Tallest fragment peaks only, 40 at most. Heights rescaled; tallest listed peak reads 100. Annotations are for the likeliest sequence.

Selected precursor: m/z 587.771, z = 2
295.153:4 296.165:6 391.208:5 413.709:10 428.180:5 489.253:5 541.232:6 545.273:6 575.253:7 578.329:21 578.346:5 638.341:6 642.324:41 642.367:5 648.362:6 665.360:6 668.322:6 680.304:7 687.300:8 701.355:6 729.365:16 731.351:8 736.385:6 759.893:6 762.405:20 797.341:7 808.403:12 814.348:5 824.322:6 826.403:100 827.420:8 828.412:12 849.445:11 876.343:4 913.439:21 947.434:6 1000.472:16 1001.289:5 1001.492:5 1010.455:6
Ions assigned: 413.709 -> y8^2; 428.180 -> b5-H2O; 545.273 -> y5; 578.329 -> y6-CH4SO; 642.324 -> y6; 665.360 -> y7-CH4SO; 687.300 -> b8; 729.365 -> y7; 762.405 -> y8-CH4SO; 808.403 -> y8-H2O; 826.403 -> y8; 849.445 -> y9-CH4SO; 913.439 -> y9; 1000.472 -> y10
Match: SSSSPSPGPPM[Oxidation]K 0.85
Chemical formula: C48H79N13O19S | Calculated monoisotopic mass: 1173.5336 Da | Bonds covered: 7 of 11 | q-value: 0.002 | From protein: Nuclear transition protein 2 (Tnp2, P11378) | Position in protein: 49-60 | Peptide ends: one end was not made by the enzyme | Residues the ladder does not order: P9-K12

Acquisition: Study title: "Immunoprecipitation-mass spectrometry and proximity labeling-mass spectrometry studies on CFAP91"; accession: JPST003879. The material is from Mus musculus. The sample: method: nanoLC-MS/MS, timsTOF Pro. The protease used was trypsin.